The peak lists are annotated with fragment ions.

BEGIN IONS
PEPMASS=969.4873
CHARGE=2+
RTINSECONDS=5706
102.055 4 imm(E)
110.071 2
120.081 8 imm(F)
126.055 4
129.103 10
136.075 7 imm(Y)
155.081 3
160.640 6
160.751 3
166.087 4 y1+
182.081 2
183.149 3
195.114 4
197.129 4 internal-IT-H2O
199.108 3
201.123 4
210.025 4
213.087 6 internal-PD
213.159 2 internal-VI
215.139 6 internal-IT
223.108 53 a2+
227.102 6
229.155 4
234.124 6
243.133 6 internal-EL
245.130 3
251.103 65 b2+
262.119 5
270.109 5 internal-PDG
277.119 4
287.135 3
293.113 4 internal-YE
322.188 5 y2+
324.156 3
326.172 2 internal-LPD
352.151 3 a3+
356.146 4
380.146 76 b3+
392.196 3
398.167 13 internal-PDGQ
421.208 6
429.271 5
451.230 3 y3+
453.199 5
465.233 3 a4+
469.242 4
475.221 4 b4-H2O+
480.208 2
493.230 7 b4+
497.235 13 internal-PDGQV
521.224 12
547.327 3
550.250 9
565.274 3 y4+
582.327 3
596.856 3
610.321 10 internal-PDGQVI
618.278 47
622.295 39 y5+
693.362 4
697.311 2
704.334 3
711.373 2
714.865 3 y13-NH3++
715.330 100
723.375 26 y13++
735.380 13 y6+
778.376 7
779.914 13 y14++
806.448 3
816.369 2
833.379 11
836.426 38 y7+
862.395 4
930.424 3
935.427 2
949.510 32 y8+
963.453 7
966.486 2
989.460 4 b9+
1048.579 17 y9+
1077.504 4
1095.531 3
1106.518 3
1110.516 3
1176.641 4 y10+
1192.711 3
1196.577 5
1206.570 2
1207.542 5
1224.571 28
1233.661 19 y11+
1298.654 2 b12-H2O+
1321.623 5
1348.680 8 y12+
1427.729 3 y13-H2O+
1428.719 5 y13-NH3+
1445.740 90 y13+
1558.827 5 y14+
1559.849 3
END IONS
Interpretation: SYELPDGQVITIGNERF (99%)
Molecular formula: C86H132N22O29; Calculated mass: 1936.9531 Da; Mass error: +3.6 ppm; Neutral mass: 1936.960 Da; Order taken from the database: S1-Y2

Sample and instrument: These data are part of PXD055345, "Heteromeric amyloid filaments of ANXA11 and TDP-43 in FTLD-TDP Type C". The sample originates from Homo sapiens. Peptides were produced with chymotrypsin as the protease. The instrument was Q Exactive Plus, and the fragmentation method was HCD.